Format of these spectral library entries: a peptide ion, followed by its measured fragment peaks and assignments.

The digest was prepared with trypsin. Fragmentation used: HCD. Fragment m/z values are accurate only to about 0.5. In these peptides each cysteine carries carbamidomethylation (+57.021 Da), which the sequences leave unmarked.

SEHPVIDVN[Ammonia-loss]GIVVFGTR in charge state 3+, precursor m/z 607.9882
#1 (171.15,0.244)
#2 (171.98,0.146)
#3 (175.08,0.240) y1
#4 (185.11,0.061)
#5 (186.94,0.095)
#6 (199.15,0.072) b2-H2O
#7 (200.98,0.065)
#8 (205.16,0.113)
#9 (215.06,0.134)
#10 (219.17,0.066)
#11 (240.05,0.297)
#12 (254.07,0.096)
#13 (279.27,0.094)
#14 (298.15,0.076)
#15 (305.01,0.099)
#16 (316.07,0.105) y3-NH3
#17 (333.12,0.398) y3
#18 (334.12,0.083)
#19 (336.01,0.186) b3-H2O
#20 (339.22,0.180)
#21 (354.08,0.262) b3
#22 (355.20,0.086) b3 iso1
#23 (404.13,0.063)
#24 (425.13,0.133) y8(2+)
#25 (454.14,0.077)
#26 (463.29,0.153)
#27 (480.15,0.780) y4
#28 (480.50,0.076)
#29 (481.04,0.164)
#30 (522.13,0.094)
#31 (536.83,0.241)
#32 (537.30,0.066)
#33 (544.33,0.077)
#34 (550.28,0.231) b5
#35 (551.17,0.093) b5 iso1
#36 (558.65,0.139)
#37 (562.17,0.066) y5-NH3
#38 (579.31,0.937) y5
#39 (580.32,0.150)
#40 (581.14,0.070)
#41 (590.18,0.117)
#42 (618.25,0.075)
#43 (619.34,0.062)
#44 (635.25,0.073) a6
#45 (663.27,0.370) b6
#46 (678.35,1.000) y6
#47 (679.30,0.142) y6 iso1
#48 (679.64,0.122)
#49 (731.31,0.114)
#50 (734.19,0.074)
#51 (763.44,0.073)
#52 (778.31,0.598) b7
#53 (778.83,0.075)
#54 (779.29,0.140)
#55 (846.48,0.071)
#56 (877.33,0.353) b8
#57 (878.49,0.075) b8 iso1
#58 (900.41,0.070)
#59 (1032.32,0.104)
#60 (1116.63,0.230)
#61 (1144.49,0.316) b11
#62 (1145.05,0.061)
#63 (1145.53,0.133)
#64 (1243.45,0.129) b12
Estimated confidence: good, 85%

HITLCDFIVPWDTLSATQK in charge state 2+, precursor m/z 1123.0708
#1 (223.14,1.000) a2
#2 (251.13,0.982) b2
#3 (290.04,0.373)
#4 (295.01,0.271)
#5 (296.99,0.277)
#6 (299.18,0.275)
#7 (314.25,0.308)
#8 (334.00,0.351) b3-H2O
#9 (344.92,0.281)
#10 (376.11,0.577) y3
#11 (378.07,0.271)
#12 (398.32,0.351)
#13 (399.14,0.410)
#14 (413.40,0.344)
#15 (446.26,0.300)
#16 (482.99,0.268)
#17 (534.15,0.546) y5
#18 (556.67,0.267)
#19 (566.27,0.424)
#20 (569.16,0.382)
#21 (580.21,0.261)
#22 (594.92,0.385)
#23 (599.27,0.306)
#24 (605.19,0.314)
#25 (613.57,0.301)
#26 (647.24,0.308) y6
#27 (651.54,0.292)
#28 (677.38,0.385)
#29 (696.28,0.324)
#30 (735.29,0.286)
#31 (737.70,0.293)
#32 (740.43,0.361)
#33 (748.28,0.401) y7
#34 (751.29,0.299)
#35 (752.11,0.264)
#36 (818.41,0.479)
#37 (845.33,0.263) y8-H2O
#38 (849.43,0.376)
#39 (887.33,0.663) b7
#40 (889.22,0.313)
#41 (891.34,0.344)
#42 (910.36,0.307)
#43 (936.12,0.292)
#44 (948.33,0.421)
#45 (959.72,0.371)
#46 (965.39,0.362)
#47 (967.52,0.309)
#48 (972.37,0.463) a8
#49 (981.56,0.347)
#50 (993.63,0.286)
#51 (1000.39,0.757) b8
#52 (1022.29,0.572)
#53 (1023.77,0.373)
#54 (1049.94,0.646) b18(2+)
#55 (1099.46,0.713) b9
#56 (1109.49,0.288)
#57 (1113.29,0.304)
#58 (1146.52,0.550) y10
#59 (1147.62,0.575)
#60 (1168.36,0.282)
#61 (1249.48,0.348)
#62 (1324.77,0.293)
#63 (1473.68,0.309)
#64 (1658.05,0.473)
Estimated confidence: firm, 99%